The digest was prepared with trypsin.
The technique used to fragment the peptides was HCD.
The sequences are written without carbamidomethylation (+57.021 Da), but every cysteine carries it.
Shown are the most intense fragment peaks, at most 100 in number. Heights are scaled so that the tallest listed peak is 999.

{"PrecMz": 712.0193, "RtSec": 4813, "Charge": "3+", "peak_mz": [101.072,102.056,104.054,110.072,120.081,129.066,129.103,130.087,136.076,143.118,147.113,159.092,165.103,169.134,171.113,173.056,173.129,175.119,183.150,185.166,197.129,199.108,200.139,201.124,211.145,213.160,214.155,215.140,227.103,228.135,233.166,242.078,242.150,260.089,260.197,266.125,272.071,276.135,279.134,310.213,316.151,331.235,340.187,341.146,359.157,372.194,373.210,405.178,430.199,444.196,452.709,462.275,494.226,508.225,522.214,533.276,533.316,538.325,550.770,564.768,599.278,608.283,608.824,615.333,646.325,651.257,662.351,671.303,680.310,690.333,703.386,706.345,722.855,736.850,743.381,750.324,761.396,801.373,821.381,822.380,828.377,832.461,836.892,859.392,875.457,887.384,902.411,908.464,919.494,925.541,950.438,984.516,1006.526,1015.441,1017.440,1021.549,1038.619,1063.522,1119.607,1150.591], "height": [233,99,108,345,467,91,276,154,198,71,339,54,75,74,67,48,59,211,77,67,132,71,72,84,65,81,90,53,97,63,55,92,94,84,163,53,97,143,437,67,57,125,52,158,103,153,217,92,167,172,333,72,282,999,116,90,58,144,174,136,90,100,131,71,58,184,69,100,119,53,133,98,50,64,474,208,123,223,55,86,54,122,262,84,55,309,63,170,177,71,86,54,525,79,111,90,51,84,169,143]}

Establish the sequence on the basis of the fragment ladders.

Precursor record: m/z 712.0193 | charge 3+ | neutral mass 2133.036 Da.

Starting from water plus a proton (19.018), the y series reads from the C-terminus:
y1 147.113: +128.095 = K
y2 260.197: +113.084 = L/I
y3 331.235: +71.038 = A
y4 462.275: +131.040 = M
y5 533.316: +71.041 = A
y6 662.351: +129.035 = E
y8 832.461: +170.110 = maybe A + V, or G + L/I; order not shown
y9 919.494: +87.033 = S
y10 1006.526: +87.032 = S
y11 1119.607: +113.081 = L/I
Delta mass, final y ion to intact peptide (MH+): 1014.44 = a gap of unknown composition

The b series is read from the N-terminus and starts from a proton (1.007):
b? 272.071: +271.064 = a gap of unknown composition
b? 522.214: +250.143 = maybe H + L/I; order not shown
b? 651.257: +129.043 = E
b? 750.324: +99.067 = V
b? 887.384: +137.060 = H
b? 1015.441: +128.057 = Q

Partial sequence: {271.064}{250.143}EVHQLSS{170.110}EAMALK. Mass does not tell L from I, so L stands for either.

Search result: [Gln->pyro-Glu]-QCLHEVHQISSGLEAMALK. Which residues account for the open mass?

271.064 = [Gln->pyro-Glu]-QC[Carbamidomethyl] (calculated 271.063)
250.143 = LH (calculated 250.143)
170.110 = GL (calculated 170.106)
The whole peptide comes to 2133.035 Da, against 2133.036 measured.

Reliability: 99%
Annotated peaks: 508.23 is b8++, 1006.53 is y10+, 110.07 is Imm-H, 147.11 is y1+, 887.38 is b7+, 129.10 is y1-H2O+, 836.89 is b15++, 101.07 is Imm-Q, 801.37 is b14++, 750.32 is b6+, 651.26 is b5+, 919.49 is y9+, 444.20 is b7++, 1119.61 is y11+, 260.20 is y2+, 130.09 is y1-NH3+, 564.77 is b9++, 331.24 is y3+, 832.46 is y8+, 680.31 is b12++, 522.21 is b4+, 104.05 is Imm-M, 608.28 is b10++, 671.30 is b12-H2O++, 102.06 is Imm-E, 706.35 is precursor-NH3+++, 272.07 is b2+, 242.15 is internal QI, 214.16 is internal QI-CO, 599.28 is b10-H2O++, 201.12 is internal IS, 859.39 is a7+, 1015.44 is b8+, 462.28 is y4+, 615.33 is y12-H2O++, 143.12 is internal GL-CO, 662.35 is y6+, 171.11 is internal GL, 736.85 is b13++, 902.41 is b16++, 173.13 is internal IS-CO, 533.32 is y5+, 875.46 is y16++, 828.38 is b15-NH3++, 266.13 is internal HQ